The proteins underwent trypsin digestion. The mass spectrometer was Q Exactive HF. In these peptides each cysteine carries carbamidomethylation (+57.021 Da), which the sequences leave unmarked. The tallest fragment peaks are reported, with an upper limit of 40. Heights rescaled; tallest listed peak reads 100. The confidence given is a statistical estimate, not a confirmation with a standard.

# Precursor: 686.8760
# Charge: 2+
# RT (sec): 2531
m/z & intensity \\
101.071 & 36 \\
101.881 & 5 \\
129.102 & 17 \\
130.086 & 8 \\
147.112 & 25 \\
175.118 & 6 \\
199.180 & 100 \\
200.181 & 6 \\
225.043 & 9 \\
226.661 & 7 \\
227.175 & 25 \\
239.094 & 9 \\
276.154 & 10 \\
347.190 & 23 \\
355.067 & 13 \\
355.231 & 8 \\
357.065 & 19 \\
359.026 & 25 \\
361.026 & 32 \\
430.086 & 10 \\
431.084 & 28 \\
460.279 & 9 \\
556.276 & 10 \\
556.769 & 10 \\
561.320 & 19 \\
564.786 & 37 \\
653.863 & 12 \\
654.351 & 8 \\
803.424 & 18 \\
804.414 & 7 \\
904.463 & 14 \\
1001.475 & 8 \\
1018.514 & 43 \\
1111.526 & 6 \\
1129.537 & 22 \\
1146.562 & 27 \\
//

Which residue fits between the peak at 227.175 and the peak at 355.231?
A residue mass of 128.059, that of glutamine (Q), matches the observed gap of 128.056.

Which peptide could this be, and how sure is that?
LIQNTNQTLAEK
Est. probability: 99%

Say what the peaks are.
199.180 a2+, 1018.514 y9+, 564.786 y10-H2O++, 101.071 imm. Q, 1146.562 y10+, 147.112 y1+, 227.175 b2+, 347.190 y3+, 1129.537 y10-NH3+, 561.320 y5+, 803.424 y7+, 129.102 y1-H2O+, 904.463 y8+, 276.154 y2+, 460.279 y4+, 1001.475 y9-NH3+, 355.231 b3+, 130.086 y1-NH3+

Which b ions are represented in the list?
b2 and b3.

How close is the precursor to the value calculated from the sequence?
Calculated m/z: 686.8752; error: +1.2 ppm.

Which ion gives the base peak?
The peak at m/z 199.180 belongs to a2+, i.e. the first 2 residues (LI), charge 1+, minus CO.